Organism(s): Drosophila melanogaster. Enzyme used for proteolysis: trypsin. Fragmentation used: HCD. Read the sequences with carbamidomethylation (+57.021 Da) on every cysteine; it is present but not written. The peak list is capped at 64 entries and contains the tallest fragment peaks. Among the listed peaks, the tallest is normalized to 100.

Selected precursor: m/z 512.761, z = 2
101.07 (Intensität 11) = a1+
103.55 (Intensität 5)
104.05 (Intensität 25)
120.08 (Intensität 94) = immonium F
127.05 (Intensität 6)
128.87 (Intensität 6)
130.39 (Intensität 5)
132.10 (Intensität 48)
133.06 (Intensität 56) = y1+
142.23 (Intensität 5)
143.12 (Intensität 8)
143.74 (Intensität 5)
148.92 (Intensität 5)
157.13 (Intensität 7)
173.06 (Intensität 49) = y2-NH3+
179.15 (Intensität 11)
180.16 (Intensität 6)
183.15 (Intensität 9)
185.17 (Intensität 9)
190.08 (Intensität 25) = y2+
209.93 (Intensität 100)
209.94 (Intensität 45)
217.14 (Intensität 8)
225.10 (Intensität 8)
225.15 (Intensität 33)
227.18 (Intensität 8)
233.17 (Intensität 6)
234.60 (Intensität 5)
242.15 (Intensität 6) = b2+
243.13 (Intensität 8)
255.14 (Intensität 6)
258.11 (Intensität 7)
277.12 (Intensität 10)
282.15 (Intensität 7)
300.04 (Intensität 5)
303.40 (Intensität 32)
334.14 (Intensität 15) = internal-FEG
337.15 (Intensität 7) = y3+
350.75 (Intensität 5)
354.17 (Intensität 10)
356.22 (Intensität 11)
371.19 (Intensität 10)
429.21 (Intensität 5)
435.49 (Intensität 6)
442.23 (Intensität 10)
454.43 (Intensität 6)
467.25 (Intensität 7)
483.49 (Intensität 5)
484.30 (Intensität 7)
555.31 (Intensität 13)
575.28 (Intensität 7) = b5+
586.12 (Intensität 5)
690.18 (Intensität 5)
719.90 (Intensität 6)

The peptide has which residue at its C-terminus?
The residue is asparagine (N).

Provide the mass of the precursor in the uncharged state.
By the relation M = (m/z − 1.00728) × 2, M is 1023.507 Da.

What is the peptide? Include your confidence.
QLFEGLFGN (0.95)

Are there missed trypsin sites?
No.

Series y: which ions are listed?
y1, y2 and y3.

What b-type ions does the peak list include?
b2 and b5.

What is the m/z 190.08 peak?
mz=190.08; ion=y2+; description=the last 2 residues (GN), charge 1+